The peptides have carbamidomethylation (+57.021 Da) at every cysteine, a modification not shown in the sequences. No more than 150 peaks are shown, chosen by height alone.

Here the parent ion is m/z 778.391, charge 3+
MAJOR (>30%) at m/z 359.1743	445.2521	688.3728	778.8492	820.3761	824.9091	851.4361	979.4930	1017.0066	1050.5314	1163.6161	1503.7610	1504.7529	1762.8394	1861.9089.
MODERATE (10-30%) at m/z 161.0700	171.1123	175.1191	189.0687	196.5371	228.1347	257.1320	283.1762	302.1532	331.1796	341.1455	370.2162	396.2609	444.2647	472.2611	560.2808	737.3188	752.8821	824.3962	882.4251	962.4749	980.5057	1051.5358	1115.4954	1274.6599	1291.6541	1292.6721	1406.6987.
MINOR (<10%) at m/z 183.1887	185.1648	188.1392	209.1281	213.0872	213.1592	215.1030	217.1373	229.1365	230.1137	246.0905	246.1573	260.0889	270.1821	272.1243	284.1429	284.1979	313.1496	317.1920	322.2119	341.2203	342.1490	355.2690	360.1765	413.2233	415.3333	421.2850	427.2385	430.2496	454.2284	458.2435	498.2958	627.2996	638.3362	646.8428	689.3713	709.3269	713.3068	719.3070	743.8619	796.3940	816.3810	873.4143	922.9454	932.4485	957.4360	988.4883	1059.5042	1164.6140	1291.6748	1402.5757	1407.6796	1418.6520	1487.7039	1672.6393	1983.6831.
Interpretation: GMIGIVN[Deamidated]GSPDQLAQYKDQAAR
Confidence in the match: high
Competing matches: GMIGIVNGSPDQ[Deamidated]LAQYKDQAAR, very low
Molecular formula: C99H161N29O34S
Backbone bonds with an ion: 19 of 21
Protein: Extracellular serine-rich protein (SMACR_07157, A0A8S8ZQM1)
Position in protein: 122-143
Species: Sordaria macrospora
Precursor neutral mass: 2332.151 Da
Order taken from the database: G1-M2, G8-S9
Assignments, taking the likeliest candidate:
* 1861.9089 = y17
* 1503.7610 = y13
* 1050.5314 = y9
* 359.1743 = b4
* 1762.8394 = y16
* 445.2521 = y4
* 1163.6161 = y10
* 851.4361 = y7
* 1504.7529 = y13 13C
* 979.4930 = y8
* 688.3728 = y6
* 560.2808 = y5
* 189.0687 = b2
* 341.1455 = int(PDQ)
* 444.2647 = a5
* 331.1796 = a4
* 1051.5358 = y9 13C
* 175.1191 = y1
* 472.2611 = b5
* 171.1123 = int(IG)
* 302.1532 = b3
* 824.3962 = y15(2+)
* 1292.6721 = y11 13C
* 1274.6599 = y11-NH3
* 962.4749 = y8-NH3
* 1406.6987 = y12
* 284.1979 = int(IGI)
* 1291.6748 = y11
* 246.1573 = y2
* 213.0872 = int(PD)
* 427.2385 = y4-H2O
* 922.9454 = y17-NH3(2+)
* 317.1920 = y3
* 1164.6140 = y10 13C
* 454.2284 = int(PDQL)
* 342.1490 = int(PDQ) 13C
* 743.8619 = y13-NH3(2+)
* 873.4143 = y16-NH3(2+)
* 215.1030 = int(VN[Deamidated])
* 185.1648 = int(IV-CO)
* 270.1821 = int(GIV)
* 272.1243 = int(VN[Deamidated]G)
* 213.1592 = int(IV)
* 284.1429 = b3-H2O
* 260.0889 = int(N[Deamidated]GS)
* 360.1765 = b4 13C
* 689.3713 = y6 13C

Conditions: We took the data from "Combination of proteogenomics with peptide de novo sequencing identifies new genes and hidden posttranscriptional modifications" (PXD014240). Source organism: Sordaria macrospora. Recorded for this sample: strain: R19027 (wild type); genotype: wild type; genome: PRJNA391581; material: mycelium; time: 7 days; medium: BMM liquid medium; method: trypsin digestion, pH 8. Cleaved with trypsin.